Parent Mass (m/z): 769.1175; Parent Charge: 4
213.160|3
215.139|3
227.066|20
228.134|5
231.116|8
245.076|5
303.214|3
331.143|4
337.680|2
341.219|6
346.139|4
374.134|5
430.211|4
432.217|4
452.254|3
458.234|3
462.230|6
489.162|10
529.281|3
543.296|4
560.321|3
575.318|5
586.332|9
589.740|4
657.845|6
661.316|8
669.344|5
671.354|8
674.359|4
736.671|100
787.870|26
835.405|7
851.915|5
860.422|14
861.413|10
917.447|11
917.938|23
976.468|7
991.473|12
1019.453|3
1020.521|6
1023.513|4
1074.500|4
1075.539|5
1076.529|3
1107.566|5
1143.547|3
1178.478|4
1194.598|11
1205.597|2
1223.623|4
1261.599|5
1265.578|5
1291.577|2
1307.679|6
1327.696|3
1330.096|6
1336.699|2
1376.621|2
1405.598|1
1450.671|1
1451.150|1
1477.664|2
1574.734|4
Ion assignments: 787.870 [y14^2], 861.413 [y15^2], 976.468 [y8], 1075.539 [y9], 1261.599 [y11], 1223.623 [b12], 1574.734 [y14], 529.281 [y4-H2O], 303.214 [y2], 1205.597 [b12-H2O], 1376.621 [y12], 1477.664 [y13]
Interpretation: VVVPAIEEAEADEFPTDGEVTAQEEDRK
Certainty: 90%
Modified residues: none
Matched intensity: 15%
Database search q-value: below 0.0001
Taxon: Mus musculus
Measured neutral mass: 3072.441 Da
Residues the ladder does not order: V1-D12, G18-E19, T21-D26, R27-K28

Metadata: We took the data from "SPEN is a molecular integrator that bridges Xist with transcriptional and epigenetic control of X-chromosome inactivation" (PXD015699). Organism of origin: Mus musculus. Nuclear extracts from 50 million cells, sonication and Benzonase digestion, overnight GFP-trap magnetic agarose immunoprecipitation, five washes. Sample conditions: material: nuclear extract; extract: GFP-trap immunoprecipitate. enzyme=trypsin. Instrument: Q Exactive HF-X, HCD.